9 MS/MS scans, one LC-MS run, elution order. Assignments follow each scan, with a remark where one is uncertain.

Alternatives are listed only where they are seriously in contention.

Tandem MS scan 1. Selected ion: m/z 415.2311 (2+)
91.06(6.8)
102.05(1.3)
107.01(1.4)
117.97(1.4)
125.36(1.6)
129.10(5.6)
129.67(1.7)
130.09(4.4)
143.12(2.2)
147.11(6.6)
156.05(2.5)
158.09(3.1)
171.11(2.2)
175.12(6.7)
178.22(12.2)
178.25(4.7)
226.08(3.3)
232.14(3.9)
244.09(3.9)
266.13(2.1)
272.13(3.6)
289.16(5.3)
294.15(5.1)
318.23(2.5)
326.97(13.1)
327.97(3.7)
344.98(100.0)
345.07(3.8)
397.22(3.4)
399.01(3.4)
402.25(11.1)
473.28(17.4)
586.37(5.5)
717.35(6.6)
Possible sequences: {"ENIALNR": "90%"}
Intensity explained: 23%
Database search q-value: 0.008
Annotated peaks:
175.12 y1
289.16 y2
402.25 y3
473.28 y4
586.37 y5
244.09 b2
158.09 y1-NH3
272.13 y2-NH3
226.08 b2-H2O
102.05 a1

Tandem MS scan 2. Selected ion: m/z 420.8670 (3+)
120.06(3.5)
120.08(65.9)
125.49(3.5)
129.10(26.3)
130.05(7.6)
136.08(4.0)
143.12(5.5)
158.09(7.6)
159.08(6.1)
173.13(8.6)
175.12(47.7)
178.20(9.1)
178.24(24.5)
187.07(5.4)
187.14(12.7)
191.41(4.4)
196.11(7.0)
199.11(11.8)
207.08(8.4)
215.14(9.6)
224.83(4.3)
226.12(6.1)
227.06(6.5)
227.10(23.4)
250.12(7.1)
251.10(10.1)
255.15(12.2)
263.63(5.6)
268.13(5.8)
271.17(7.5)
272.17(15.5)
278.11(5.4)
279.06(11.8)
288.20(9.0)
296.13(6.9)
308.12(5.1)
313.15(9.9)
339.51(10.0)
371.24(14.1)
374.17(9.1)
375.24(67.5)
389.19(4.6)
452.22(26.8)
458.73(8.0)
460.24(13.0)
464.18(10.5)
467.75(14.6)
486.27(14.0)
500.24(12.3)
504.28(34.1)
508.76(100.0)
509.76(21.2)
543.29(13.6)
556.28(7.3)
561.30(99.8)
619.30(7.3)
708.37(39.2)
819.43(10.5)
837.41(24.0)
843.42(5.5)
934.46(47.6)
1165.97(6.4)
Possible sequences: unassigned

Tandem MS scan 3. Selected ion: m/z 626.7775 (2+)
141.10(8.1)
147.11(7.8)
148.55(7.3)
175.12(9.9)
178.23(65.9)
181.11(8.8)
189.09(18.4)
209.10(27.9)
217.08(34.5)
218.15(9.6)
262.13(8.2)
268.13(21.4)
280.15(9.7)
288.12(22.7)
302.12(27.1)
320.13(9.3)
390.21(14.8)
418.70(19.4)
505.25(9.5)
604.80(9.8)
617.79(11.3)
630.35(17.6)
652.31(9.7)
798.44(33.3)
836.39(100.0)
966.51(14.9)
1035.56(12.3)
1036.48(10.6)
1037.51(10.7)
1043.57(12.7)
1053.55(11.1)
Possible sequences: {"SEAEPSFDSAGR": "99%"}
Intensity explained: 42%
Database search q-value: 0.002
Annotated peaks:
175.12 y1
390.21 y4
505.25 y5
652.31 y6
836.39 y8
418.70 y8++
1036.48 y10
217.08 b2
288.12 b3
189.09 a2

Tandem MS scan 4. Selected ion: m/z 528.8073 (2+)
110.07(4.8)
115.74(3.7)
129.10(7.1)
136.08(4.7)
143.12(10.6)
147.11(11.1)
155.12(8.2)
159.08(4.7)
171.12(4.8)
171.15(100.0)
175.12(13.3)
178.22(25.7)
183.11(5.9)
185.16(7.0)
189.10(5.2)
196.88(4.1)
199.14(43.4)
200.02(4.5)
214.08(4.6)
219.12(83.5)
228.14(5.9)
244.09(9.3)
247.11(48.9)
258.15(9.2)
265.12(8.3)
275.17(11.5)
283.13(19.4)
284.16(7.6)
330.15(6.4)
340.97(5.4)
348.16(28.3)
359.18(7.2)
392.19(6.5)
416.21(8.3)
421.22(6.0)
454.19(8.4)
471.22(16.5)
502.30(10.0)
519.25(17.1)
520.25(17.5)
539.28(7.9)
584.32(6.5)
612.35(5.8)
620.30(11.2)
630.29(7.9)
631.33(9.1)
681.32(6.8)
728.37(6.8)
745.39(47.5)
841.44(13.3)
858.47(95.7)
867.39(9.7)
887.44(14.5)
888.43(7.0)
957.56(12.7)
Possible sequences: {"VVLNENIQK": "95%"}
Intensity explained: 44%
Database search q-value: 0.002
Annotated peaks:
147.11 y1
275.17 y2
502.30 y4
631.33 y5
745.39 y6
858.47 y7
199.14 b2
129.10 y1-H2O
258.15 y2-NH3
728.37 y6-NH3
841.44 y7-NH3
421.22 y7-NH3++
171.15 a2
228.14 internal-LN
244.09 internal-NE

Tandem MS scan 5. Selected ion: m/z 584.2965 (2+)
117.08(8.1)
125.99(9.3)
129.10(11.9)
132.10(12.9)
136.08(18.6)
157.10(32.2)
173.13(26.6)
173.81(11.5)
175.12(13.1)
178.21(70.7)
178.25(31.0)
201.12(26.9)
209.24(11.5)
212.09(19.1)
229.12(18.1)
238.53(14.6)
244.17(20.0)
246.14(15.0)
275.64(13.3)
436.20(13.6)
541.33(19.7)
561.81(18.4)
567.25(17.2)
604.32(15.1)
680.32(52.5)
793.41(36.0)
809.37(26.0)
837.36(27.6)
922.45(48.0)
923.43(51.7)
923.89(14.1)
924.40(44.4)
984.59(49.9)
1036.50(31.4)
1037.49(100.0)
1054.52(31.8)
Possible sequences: unassigned

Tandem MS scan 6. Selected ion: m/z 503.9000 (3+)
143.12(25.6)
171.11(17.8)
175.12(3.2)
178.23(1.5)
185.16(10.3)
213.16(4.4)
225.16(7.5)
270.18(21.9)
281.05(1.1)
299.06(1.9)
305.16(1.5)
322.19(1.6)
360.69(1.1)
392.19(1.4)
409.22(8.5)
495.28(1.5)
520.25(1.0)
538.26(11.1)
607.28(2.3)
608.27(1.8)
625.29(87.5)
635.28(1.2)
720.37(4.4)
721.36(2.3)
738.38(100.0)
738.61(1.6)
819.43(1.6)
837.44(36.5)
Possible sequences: unidentified
Some peaks fit a peptide that may have been co-isolated: GLVLSESFR/2 at m/z 504.28, with b2 171.11, y1 175.12, b3 270.18, y2 322.19, y3 409.22, y4 538.26, y5 625.29, y6 738.38, y7 837.44

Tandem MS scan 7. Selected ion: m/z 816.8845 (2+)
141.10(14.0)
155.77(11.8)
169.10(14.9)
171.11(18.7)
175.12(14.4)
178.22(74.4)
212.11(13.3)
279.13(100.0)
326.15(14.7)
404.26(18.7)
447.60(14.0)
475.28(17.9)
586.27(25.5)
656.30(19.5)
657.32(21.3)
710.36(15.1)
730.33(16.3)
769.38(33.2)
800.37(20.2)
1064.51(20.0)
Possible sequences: not identified

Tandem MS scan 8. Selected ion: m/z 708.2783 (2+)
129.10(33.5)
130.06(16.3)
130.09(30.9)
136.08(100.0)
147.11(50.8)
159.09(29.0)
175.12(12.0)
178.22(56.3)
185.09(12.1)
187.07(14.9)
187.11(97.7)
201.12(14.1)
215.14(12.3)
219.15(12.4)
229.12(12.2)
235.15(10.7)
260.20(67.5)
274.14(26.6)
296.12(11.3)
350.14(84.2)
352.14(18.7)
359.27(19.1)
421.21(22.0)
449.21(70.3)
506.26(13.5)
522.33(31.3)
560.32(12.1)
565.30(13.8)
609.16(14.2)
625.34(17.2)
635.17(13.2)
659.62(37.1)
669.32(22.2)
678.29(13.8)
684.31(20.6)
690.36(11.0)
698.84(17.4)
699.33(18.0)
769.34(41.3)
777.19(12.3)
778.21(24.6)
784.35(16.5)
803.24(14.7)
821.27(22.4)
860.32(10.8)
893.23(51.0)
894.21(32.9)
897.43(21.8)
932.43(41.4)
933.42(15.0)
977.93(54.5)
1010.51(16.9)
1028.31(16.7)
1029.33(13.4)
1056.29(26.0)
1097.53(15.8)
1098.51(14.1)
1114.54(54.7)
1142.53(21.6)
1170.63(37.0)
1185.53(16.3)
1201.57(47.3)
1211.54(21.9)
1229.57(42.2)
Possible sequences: no peptide assigned

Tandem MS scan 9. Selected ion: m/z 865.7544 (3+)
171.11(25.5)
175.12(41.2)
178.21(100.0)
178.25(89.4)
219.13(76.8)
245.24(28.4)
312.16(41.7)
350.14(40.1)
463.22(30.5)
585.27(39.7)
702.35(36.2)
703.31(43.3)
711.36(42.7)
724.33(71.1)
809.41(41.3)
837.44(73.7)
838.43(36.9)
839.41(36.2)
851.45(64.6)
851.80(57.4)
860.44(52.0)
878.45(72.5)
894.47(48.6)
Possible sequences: none found

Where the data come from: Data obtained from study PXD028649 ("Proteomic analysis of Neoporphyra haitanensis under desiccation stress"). Species sampled: Pyropia haitanensis. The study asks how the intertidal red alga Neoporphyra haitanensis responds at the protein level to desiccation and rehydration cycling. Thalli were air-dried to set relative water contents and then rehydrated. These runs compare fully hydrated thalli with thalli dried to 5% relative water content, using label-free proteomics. Recorded for this sample: material: thalli; treatment: desiccation to 5% relative water content. The protease here was trypsin. Instrument: Orbitrap Fusion Lumos; fragmentation: HCD.